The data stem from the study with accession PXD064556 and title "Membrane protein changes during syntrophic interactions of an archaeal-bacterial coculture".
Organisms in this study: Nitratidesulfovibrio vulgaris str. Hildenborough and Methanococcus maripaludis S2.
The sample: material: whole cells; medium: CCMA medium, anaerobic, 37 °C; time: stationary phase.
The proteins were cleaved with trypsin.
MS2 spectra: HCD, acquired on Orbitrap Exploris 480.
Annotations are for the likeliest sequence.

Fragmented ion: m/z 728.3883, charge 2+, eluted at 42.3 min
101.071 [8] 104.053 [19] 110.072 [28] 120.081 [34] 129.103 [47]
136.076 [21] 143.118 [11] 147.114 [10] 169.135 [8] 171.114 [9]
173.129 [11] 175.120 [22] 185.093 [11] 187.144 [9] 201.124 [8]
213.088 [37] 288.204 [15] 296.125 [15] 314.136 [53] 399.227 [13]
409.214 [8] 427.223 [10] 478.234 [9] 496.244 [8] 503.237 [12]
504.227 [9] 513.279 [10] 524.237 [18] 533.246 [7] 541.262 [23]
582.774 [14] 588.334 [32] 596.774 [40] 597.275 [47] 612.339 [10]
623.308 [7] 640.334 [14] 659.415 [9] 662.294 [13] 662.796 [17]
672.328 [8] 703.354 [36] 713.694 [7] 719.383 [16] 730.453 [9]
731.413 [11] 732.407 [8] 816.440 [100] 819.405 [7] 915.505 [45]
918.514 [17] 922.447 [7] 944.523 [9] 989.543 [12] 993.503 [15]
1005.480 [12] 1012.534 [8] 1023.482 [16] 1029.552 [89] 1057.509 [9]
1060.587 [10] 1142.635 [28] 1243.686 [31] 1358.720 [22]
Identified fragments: [(175.120, "y1"), (185.093, "a2"), (213.088, "b2"), (288.204, "y2"), (296.125, "b3-H2O"), (314.136, "b3"), (399.227, "a4"), (409.214, "b4-H2O"), (427.223, "b4"), (524.237, "b5-NH3"), (541.262, "b5"), (588.334, "y4"), (612.339, "a6"), (623.308, "b6-NH3"), (640.334, "b6"), (703.354, "y5"), (719.383, "parent-H2O^2+"), (816.440, "y6"), (915.505, "y7"), (1012.534, "y8-NH3"), (1029.552, "y8"), (1142.635, "y9"), (1243.686, "y10"), (1358.720, "y11")]
Interpretation: PDTLNVLDNWIR
Match confidence: 99%
Also possible: n/a
PTMs: none; Bond coverage: 10 of 11; Protein: Amino acid ABC transporter, periplasmic amino acid-binding protein (DVU_0675, Q72EA3); Location: 236-247; Precursor neutral mass: 1454.762 Da; Specificity: one end was not made by the enzyme